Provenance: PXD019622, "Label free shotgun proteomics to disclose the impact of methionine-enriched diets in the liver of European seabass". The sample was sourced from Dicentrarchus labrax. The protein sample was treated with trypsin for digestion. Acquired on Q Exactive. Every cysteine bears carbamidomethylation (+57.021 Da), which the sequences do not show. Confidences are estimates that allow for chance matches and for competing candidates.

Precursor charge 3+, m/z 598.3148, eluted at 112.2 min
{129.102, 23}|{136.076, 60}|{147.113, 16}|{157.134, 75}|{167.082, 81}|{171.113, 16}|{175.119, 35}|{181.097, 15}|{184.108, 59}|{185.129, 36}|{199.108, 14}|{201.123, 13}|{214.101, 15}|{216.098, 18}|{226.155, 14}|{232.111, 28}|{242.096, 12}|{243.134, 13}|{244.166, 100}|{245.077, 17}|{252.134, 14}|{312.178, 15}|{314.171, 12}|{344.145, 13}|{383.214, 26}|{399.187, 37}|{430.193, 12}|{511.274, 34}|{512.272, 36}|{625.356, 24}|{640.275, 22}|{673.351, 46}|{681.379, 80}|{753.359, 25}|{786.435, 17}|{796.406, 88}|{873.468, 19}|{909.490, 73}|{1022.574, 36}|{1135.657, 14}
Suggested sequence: QMPTAELLLDGLQAHR, 99%
Molecular formula: C77H129N23O24S
Matched intensity: 46%
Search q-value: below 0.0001
Species: Dicentrarchus labrax
Stretches of unproven order: Q1-E6, G11-L12
Annotation:
{129.102, 23} [none]|{136.076, 60} [none]|{147.113, 16} [none]|{157.134, 75} [none]|{167.082, 81} [none]|{171.113, 16} [none]|{175.119, 35} [y1]|{181.097, 15} [none]|{184.108, 59} [none]|{185.129, 36} [none]|{199.108, 14} [none]|{201.123, 13} [none]|{214.101, 15} [none]|{216.098, 18} [none]|{226.155, 14} [none]|{232.111, 28} [a2]|{242.096, 12} [b2-H2O]|{243.134, 13} [none]|{244.166, 100} [none]|{245.077, 17} [none]|{252.134, 14} [none]|{312.178, 15} [y2]|{314.171, 12} [internal-AEL]|{344.145, 13} [none]|{383.214, 26} [y3]|{399.187, 37} [internal-PTAE]|{430.193, 12} [none]|{511.274, 34} [y4]|{512.272, 36} [internal-PTAEL]|{625.356, 24} [internal-PTAELL]|{640.275, 22} [b6-H2O]|{673.351, 46} [none]|{681.379, 80} [y6]|{753.359, 25} [b7-H2O]|{786.435, 17} [none]|{796.406, 88} [y7]|{873.468, 19} [none]|{909.490, 73} [y8]|{1022.574, 36} [y9]|{1135.657, 14} [y10]